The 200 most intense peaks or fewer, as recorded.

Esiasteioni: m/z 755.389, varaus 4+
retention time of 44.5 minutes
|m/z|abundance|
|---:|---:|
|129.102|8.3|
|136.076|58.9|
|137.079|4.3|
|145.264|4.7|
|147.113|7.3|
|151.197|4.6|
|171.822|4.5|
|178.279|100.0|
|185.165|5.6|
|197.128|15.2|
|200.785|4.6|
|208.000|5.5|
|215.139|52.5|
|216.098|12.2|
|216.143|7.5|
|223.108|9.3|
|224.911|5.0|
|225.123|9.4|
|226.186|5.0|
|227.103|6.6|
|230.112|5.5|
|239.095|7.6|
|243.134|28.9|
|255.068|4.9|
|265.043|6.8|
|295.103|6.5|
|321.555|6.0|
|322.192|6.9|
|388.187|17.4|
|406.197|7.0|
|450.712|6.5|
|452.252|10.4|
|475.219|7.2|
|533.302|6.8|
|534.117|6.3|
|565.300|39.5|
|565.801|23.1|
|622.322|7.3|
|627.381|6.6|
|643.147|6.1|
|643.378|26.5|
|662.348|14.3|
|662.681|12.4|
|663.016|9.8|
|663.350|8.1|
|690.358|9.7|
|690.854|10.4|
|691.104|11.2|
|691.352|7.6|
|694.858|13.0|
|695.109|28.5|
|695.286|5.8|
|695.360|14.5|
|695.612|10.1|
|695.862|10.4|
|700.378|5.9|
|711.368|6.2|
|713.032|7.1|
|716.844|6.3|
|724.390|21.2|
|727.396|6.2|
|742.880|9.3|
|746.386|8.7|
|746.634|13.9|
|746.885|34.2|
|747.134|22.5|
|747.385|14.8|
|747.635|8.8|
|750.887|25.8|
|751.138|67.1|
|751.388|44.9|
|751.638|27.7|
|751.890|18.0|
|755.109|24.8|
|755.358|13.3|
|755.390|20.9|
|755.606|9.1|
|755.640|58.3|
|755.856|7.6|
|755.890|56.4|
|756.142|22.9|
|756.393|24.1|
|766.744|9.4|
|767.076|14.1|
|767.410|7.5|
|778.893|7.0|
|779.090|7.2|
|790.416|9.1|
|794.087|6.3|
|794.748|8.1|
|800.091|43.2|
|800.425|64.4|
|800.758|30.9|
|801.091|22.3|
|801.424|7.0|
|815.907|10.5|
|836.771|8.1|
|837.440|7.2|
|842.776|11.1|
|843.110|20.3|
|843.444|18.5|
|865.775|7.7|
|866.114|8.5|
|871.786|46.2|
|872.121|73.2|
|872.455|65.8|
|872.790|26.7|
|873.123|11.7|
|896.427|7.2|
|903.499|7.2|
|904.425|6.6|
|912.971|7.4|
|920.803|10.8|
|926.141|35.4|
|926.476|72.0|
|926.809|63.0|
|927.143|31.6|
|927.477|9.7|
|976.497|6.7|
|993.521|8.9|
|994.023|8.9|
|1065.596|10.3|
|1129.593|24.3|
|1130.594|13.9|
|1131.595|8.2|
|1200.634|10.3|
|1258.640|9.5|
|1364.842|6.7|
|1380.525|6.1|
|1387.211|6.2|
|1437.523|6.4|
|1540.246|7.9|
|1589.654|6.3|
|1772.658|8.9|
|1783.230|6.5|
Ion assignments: 147.113 (y1 +K), 643.378 (y6), 322.192 (y6++), 790.416 (y7 +M(ox)), 903.499 (y8 +I), 452.252 (y8++), 1129.593 (y10 +PE), 565.300 (y10++), 1258.640 (y11 +E), 750.887 (y13++ +EI), 662.348 (y17+++), 800.091 (y21+++), 842.776 (y22+++ +Q), 871.786 (y23+++ +S), 926.141 (y24+++ +Y), 694.858 (y24++++), 243.134 (b2 +EL), 406.197 (b3 +Y), 129.102 (y1-H2O), 1065.596 (y10-CH4SO), 533.302 (y10-CH4SO++), 225.123 (b2-H2O), 388.187 (b3-H2O), 475.219 (b4-H2O), 751.388 (b13-NH3++), 815.907 (b14-NH3++), 215.139 (a2), 751.138 (p-NH3++++), 755.390 (p++++), 197.128 (internal PV), 216.098 (internal SQ), 227.103 (internal EP), 230.112 (internal QT), 136.076 (imm(Y)), 137.079 (imm(Y) 13C), 216.143 (a2 13C), 565.801 (y10++ 13C), 662.681 (y17+++ 13C), 663.016 (y17+++ 13C2), 663.350 (y17+++ 13C3), 695.109 (y24++++ 13C), 695.360 (y24++++ 13C2), 695.612 (y24++++ 13C3), 751.890 (b13-NH3++ 13C), 755.640 (p++++ 13C), 755.890 (p++++ 13C2), 756.142 (p++++ 13C3), 800.425 (y21+++ 13C), 800.758 (y21+++ 13C2), 801.091 (y21+++ 13C3), 843.110 (y22+++ 13C), 843.444 (y22+++ 13C2), 872.121 (y23+++ 13C), 872.455 (y23+++ 13C2), 872.790 (y23+++ 13C3), 926.476 (y24+++ 13C), 926.809 (y24+++ 13C2), 927.143 (y24+++ 13C3), 1130.594 (y10 13C), 1131.595 (y10 13C2)
Putative peptide: ELYSQTQAILNKEEIEPEIM(ox)PVKGDK 0.99
Formula: C132H216N32O46S; Bonds covered: 12 of 25; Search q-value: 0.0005; Protein: Aspartate-semialdehyde dehydrogenase (asd, Q04797); Taxon: Bacillus subtilis; Residues whose order the peaks leave open: E1-L2, T6-I9, L10-E13, E14-I15, P17-E18, P21-D25

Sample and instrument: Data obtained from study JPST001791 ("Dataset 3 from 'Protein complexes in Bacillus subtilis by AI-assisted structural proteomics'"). The sample derives from Bacillus subtilis subsp. subtilis str. 168. Recorded for this sample: strain: 168; material: cells, soluble proteome; treatment: in-cell crosslinking with DSSO; extract: crosslinked peptides enriched by cation exchange and size exclusion chromatography. The sample was digested using trypsin. Instrument of acquisition: Orbitrap Fusion Lumos.